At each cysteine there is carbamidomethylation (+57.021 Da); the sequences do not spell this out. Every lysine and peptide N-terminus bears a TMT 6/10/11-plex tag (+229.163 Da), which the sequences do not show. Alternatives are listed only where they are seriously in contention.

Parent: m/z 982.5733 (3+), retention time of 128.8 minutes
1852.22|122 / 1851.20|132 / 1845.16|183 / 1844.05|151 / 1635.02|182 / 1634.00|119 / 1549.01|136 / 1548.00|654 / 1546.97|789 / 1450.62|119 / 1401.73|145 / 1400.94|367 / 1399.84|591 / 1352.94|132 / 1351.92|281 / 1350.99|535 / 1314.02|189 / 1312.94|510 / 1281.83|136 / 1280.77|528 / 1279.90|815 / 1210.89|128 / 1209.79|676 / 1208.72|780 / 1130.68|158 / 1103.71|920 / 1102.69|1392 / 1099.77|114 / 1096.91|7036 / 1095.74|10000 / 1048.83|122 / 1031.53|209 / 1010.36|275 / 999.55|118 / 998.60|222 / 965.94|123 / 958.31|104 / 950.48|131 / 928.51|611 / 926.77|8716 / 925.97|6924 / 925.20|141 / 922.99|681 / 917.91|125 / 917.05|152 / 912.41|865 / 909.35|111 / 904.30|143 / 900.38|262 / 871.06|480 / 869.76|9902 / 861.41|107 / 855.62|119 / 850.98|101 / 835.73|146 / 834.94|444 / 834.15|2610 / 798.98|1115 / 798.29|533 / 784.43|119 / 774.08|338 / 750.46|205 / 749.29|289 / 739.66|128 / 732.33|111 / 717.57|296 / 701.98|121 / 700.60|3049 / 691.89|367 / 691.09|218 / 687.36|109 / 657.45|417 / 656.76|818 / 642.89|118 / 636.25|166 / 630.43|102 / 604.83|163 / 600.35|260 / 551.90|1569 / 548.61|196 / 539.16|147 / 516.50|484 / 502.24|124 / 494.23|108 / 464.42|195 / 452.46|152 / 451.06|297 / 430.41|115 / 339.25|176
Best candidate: KGAANMAPISPVAALPAPLSAEAALR, confident
Modified residues: only the fixed ones
Calculated mass: 2944.6938 Da
Precursor mass error: +1.5 ppm
Intensity explained: 73%
Bonds covered: 14 of 25
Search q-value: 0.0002
Protein: Aminoacyl-histidine dipeptidase (PAPYR_5756, A0ABQ8UM35)
Species: Paratrimastix pyriformis
Measured neutral mass: 2944.698 Da
Order not fixed by the main ion series: K1-N5, P18-L19, S20-R26
Fragment ions: 451.06 b5++, 516.50 b6++, 551.90 b7++, 600.35 b8++, 656.76 b9++, 700.60 b10++, 717.57 y7+, 749.29 b11++, 774.08 y16++, 834.15 b13++, 869.76 b14++, 922.99 y19++, 925.97 b15++, 998.60 y10+, 999.55 y10+ iso1, 1010.36 b17++, 1031.53 b6+, 1095.74 y11+, 1096.91 y11+ iso1, 1102.69 b7+, 1103.71 b7+ iso1, 1208.72 y12+, 1209.79 y12+ iso1, 1279.90 y13+, 1280.77 y13+ iso1, 1312.94 b9+, 1314.02 b9+ iso1, 1350.99 y14+, 1351.92 y14+ iso1, 1399.84 b10+, 1400.94 b10+ iso1, 1546.97 y16+, 1548.00 y16+ iso1

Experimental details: Species: Paratrimastix pyriformis. Sample details: material: cells; tmt channels: differential centrifugation subcellular fractions (LOPIT). Proteolytic enzyme: trypsin. Instrument: Orbitrap Fusion; fragmentation: CID. The fragment scans are low resolution (about ±0.5 m/z).